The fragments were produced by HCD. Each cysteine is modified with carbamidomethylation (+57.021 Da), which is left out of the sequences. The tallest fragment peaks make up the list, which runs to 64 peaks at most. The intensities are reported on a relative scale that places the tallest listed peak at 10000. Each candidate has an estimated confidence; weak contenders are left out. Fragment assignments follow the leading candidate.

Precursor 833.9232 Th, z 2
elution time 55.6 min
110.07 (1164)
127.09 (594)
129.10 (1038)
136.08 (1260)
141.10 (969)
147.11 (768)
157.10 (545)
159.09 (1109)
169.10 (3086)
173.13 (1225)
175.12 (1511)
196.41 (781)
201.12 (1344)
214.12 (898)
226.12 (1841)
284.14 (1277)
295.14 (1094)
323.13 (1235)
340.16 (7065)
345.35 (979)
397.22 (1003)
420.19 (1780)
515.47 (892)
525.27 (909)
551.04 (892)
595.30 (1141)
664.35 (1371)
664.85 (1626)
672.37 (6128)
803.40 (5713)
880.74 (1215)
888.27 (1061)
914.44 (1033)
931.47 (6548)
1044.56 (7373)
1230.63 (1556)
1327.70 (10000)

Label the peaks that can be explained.
175.12 = y1; 672.37 = y6; 803.40 = y7; 931.47 = y8; 1044.56 = y9; 1230.63 = y10; 1327.70 = y11; 664.35 = y11²⁺; 169.10 = b2; 226.12 = b3; 340.16 = b4; 914.44 = y8-NH3; 323.13 = b4-NH3; 420.19 = b5-NH3; 141.10 = a2; 284.14 = PW internal; 159.09 = imm(W); 664.85 = y11²⁺ isotope

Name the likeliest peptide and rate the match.
PAGNPWLQMPTIADR
Match confidence: secure
Could also be: none close

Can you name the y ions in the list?
y1, y6, y7, y8, y9, y10 and y11.